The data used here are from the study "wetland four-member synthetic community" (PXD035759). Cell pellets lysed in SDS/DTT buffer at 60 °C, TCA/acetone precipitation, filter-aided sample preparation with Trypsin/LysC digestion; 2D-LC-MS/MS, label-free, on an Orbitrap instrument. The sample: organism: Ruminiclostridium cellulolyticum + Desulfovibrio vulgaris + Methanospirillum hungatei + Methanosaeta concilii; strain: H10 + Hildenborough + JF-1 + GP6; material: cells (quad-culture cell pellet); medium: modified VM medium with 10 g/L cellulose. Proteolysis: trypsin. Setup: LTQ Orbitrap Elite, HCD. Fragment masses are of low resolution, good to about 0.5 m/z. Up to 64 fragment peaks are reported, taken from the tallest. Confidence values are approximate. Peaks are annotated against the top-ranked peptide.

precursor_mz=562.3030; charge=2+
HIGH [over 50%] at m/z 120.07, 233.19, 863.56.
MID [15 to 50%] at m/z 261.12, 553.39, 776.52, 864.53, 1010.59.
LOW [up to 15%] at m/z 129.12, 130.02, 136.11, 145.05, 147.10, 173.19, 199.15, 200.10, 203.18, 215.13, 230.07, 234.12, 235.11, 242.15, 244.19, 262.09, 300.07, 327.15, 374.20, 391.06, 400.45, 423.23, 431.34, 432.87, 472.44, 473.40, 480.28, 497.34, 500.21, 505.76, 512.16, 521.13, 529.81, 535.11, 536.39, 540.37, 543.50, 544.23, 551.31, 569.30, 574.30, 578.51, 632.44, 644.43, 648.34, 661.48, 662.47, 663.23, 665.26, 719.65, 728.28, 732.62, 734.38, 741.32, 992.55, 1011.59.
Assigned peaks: 147.10 (y1 +K), 374.20 (y3 +NI), 473.40 (y4 +V), 574.30 (y5 +T), 661.48 (y6 +S), 776.52 (y7 +D), 863.56 (y8 +S), 1010.59 (y9 +F), 261.12 (b2 +LF), 864.53 (b8), 129.12 (y1-H2O), 644.43 (y6-NH3), 992.55 (y9-H2O), 233.19 (a2), 553.39 (precursor-H2O++), 120.07 (imm F), 1011.59 (y9 13C)
Suggested sequence: LFSDSTVNIK, firm
PTMs: none; Chemical formula: C50H82N12O17; Monoisotopic mass: 1122.5921 Da; Explained intensity: 58%; Backbone bonds with an ion: 9 of 9; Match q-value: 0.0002; Organism: Ruminiclostridium cellulolyticum; Order not fixed by the main ion series: none